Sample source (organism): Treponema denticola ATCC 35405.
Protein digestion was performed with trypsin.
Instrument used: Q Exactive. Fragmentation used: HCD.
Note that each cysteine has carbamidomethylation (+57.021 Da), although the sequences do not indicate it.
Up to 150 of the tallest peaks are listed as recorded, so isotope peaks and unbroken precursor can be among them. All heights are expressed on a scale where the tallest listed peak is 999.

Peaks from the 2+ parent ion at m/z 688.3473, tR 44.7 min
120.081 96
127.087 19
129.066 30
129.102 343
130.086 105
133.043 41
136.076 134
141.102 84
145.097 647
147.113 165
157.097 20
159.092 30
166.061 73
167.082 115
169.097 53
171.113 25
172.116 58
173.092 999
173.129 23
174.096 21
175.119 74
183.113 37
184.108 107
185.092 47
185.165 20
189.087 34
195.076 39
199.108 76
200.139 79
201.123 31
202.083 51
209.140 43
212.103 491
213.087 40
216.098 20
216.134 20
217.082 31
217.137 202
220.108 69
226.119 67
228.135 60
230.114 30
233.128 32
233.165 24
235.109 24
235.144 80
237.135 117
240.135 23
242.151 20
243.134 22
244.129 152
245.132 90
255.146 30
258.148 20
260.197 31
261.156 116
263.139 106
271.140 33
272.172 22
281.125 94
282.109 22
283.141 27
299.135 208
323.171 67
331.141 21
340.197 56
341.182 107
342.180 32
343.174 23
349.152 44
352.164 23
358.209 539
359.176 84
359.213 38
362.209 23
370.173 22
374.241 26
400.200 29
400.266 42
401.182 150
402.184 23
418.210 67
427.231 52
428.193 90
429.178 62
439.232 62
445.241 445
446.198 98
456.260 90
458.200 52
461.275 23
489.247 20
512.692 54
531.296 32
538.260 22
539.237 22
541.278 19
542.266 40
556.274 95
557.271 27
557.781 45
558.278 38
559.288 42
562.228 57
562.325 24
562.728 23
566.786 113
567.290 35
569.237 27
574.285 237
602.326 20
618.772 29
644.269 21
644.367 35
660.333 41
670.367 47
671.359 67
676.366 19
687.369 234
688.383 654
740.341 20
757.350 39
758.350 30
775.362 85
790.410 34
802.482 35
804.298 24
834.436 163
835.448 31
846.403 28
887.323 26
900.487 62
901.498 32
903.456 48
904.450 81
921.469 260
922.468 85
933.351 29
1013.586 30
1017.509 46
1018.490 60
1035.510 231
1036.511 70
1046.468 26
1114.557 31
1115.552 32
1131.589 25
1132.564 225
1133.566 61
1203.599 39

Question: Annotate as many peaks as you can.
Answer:
ion	m/z
b_2	173.092
a_2	145.097
y_3	358.209
int PN	212.103
y_4	445.241
y_1-H2O	129.102
y_8	921.469
y_5	574.285
y_9	1035.510
y_10	1132.564
int PNS	299.135
y_1	147.113
y_7	834.436
b_3	244.129
y_2	261.156
int SP-H2O	167.082
y_10^2+	566.786
int PN-CO	184.108
b_4	341.182
y_1-NH3	130.086
imm F	120.081
y_5-H2O	556.274
int PNS-H2O	281.125
y_8 13C	922.468
int AP-CO	141.102
y_8-NH3	904.450
y_9 13C	1036.511
b_4-H2O	323.171
b_3-H2O	226.119
y_10 13C	1133.566
b_10	1018.490
y_3-H2O	340.197
int AP	169.097
y_4-H2O	427.231
int NS	202.083
y_8-H2O	903.456
int SP	185.092
y_9-H2O	1017.509
y_10-H2O^2+	557.781
int NSF	349.152
int PNSFI	559.288
y_11	1203.599
y_10-H2O^2+ 13C	558.278
y_3 13C	359.213
y_10^2+ 13C	567.290
int ES-CO	189.087
y_10-H2O 13C	1115.552
y_10-H2O	1114.557
int ES	217.082
int APN	283.141
int SF	235.109
int AAP	240.135
int APNS	370.173
int IE	243.134
b_2 13C	174.096
int NSF-H2O	331.141
a_3	216.134
int SP-CO	157.097

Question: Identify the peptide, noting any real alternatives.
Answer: TAAPNSFIESPNK [0.99]